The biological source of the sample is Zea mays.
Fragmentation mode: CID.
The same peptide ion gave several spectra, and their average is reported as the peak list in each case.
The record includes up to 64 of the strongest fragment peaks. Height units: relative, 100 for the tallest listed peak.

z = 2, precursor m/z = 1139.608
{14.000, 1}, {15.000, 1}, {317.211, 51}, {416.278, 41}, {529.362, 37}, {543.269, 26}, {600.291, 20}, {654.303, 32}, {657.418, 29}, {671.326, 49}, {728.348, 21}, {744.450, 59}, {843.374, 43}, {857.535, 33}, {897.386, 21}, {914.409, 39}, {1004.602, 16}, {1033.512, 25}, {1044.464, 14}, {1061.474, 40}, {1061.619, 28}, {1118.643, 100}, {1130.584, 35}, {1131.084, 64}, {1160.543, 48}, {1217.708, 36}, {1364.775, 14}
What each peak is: 317.211 -> y3; 416.278 -> y4; 529.362 -> y5; 657.418 -> y6; 744.450 -> y7; 857.535 -> y8; 1004.602 -> y9; 1061.619 -> y10; 1118.643 -> y11; 1217.708 -> y12; 1364.775 -> y13; 1033.512 -> y21++; 543.269 -> b5; 600.291 -> b6; 671.326 -> b7; 728.348 -> b8; 843.374 -> b9; 914.409 -> b10; 1061.474 -> b11; 1160.543 -> b12; 654.303 -> b7-NH3; 897.386 -> b10-NH3; 1130.584 -> p-H2O++; 1131.084 -> p-NH3++
Sequence: LVDTNGAGDAFVGGFLSQLVLGK [high]
Molecular formula: C103H164N26O32; Explained intensity: 98%; Bond coverage: 17 of 22; Order taken from the database: L1-V2, D3-N5, L21-K23